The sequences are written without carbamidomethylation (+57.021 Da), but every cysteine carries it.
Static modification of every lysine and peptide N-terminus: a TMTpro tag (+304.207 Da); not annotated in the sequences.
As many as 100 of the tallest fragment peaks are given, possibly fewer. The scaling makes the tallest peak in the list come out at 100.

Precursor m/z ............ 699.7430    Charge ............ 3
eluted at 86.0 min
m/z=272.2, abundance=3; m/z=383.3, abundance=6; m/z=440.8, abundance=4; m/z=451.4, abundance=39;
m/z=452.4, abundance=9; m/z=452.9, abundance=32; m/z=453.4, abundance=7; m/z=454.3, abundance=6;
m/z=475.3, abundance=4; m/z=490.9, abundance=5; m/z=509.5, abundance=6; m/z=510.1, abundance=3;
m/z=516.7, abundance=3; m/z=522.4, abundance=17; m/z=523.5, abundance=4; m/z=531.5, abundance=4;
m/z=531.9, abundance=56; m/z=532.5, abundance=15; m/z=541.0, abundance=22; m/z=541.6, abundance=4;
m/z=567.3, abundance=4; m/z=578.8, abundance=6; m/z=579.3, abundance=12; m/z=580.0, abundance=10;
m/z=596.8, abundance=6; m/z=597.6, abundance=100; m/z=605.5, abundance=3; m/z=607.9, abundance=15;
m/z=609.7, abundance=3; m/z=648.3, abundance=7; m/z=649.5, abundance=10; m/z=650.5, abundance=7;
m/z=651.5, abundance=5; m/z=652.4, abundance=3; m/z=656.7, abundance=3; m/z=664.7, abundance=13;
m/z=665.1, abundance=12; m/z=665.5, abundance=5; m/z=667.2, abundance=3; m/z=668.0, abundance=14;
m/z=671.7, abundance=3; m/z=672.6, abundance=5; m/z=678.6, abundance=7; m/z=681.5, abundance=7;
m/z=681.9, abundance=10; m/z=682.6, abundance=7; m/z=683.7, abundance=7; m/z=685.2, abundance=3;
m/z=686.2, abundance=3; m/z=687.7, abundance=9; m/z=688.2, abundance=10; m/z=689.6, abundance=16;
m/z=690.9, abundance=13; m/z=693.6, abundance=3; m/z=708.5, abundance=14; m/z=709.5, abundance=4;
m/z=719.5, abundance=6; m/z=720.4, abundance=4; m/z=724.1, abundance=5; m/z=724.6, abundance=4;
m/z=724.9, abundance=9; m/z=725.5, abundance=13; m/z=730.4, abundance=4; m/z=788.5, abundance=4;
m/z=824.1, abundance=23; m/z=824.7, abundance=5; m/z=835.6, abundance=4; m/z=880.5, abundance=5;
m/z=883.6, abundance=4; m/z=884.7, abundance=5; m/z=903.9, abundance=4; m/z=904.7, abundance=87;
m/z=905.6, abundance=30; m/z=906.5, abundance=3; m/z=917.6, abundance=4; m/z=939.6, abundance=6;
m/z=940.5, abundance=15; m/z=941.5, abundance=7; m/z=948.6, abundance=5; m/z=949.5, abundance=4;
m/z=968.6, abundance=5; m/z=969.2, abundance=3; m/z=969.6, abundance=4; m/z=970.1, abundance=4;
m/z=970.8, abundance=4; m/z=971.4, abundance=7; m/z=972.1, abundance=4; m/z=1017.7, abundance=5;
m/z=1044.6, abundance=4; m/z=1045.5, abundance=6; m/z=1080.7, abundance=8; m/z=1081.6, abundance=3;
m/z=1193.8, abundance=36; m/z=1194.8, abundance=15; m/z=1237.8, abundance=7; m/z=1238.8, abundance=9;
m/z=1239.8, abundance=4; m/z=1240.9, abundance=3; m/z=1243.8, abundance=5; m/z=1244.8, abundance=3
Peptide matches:
1) NFGGTVSIIPVGEAK (confidence 99%)
PTMs: only the fixed ones; Elemental formula: C83[13C]14H159N19[15N]4O27; Calculated monoisotopic mass: 2096.2127 Da; Intensity explained: 50%; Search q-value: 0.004; Protein: Kinesin-like protein KIF14 (KIF14, Q15058); Precursor neutral mass: 2096.207 Da
Annotation: 597.6 -> b9^2 | 904.7 -> y6 | 531.9 -> b8-H2O^2 | 451.4 -> y1 | 1193.8 -> b9 | 452.9 -> y6^2 | 905.6 -> y6 13C | 824.1 -> b14^2 | 541.0 -> b8^2 | 522.4 -> y2 | 1194.8 -> b9 13C | 708.5 -> y4 | 452.4 -> y1 13C | 1080.7 -> b8 | 509.5 -> y7^2 | 1017.7 -> y7 | 523.5 -> y2 13C | 1081.6 -> b8 13C

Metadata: The material is from Homo sapiens. Experimental condition: material: cultured cells; extract: OOPS interface (RNA-bound proteins); mixed conditions: mesothelioma patient-derived cell lines 7T, 8T, 13T and healthy primary control cells. Protease for the digest: trypsin. Instrument used: Orbitrap Fusion Lumos. Fragmentation used: CID. Fragment tolerance: 0.5 m/z.